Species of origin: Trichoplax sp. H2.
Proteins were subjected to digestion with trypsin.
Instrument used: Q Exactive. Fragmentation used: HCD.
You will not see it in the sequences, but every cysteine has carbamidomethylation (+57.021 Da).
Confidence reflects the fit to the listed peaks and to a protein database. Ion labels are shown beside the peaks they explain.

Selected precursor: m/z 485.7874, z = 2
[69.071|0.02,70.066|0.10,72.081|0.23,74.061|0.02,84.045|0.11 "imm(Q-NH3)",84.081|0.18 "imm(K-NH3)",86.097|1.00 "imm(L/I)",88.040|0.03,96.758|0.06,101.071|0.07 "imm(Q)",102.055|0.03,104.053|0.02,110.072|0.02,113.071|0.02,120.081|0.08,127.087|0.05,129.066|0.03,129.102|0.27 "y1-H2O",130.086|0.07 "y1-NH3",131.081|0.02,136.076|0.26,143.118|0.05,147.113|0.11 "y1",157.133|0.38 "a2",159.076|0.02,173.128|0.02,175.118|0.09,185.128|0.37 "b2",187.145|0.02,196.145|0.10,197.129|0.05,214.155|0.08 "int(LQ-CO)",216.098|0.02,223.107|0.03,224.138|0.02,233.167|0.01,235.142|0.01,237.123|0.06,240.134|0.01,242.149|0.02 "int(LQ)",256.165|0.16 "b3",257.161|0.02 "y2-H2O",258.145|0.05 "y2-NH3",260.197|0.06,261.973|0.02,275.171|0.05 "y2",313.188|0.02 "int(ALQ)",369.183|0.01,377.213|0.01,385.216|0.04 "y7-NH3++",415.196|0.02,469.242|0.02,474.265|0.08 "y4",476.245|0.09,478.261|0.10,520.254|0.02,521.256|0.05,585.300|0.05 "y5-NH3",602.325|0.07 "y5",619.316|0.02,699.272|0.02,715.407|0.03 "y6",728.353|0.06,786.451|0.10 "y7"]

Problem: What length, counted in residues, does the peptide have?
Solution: Length: 9 residues.

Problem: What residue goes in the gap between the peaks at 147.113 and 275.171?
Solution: Measured gap 128.058 versus residue mass 128.059: a match to glutamine (Q).

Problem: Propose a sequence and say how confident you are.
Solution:
1. IAALQAQQK [secure]